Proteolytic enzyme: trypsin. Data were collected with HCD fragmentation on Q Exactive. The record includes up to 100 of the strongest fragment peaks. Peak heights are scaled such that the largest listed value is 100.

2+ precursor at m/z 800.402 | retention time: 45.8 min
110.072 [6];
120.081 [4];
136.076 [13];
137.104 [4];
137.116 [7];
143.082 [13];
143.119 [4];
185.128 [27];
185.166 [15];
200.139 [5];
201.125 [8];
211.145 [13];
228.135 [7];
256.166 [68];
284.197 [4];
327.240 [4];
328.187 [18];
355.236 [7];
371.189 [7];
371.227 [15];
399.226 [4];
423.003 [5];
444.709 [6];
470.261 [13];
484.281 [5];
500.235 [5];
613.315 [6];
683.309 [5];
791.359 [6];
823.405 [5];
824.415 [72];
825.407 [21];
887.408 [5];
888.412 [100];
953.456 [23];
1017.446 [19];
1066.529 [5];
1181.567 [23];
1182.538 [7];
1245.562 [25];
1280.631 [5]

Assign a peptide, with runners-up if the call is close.
AALVDLEPGTM[+15.9949]DSVR[+10.0083]
Chance of being right: 99%

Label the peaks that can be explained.
- b2, 143.082
- y1, 185.128
- b3, 256.166
- y2, 284.197
- a4, 327.240
- internal LVD, 328.187
- b4, 355.236
- y3, 371.227
- internal ALVD, 399.226
- y8 2+, 444.709
- b5, 470.261
- y7, 791.359
- y8-CH4SO, 824.415
- y8, 888.412
- y9-CH4SO, 953.456
- y9, 1017.446
- y11-CH4SO, 1181.567
- y11, 1245.562
- y12-CH4SO, 1280.631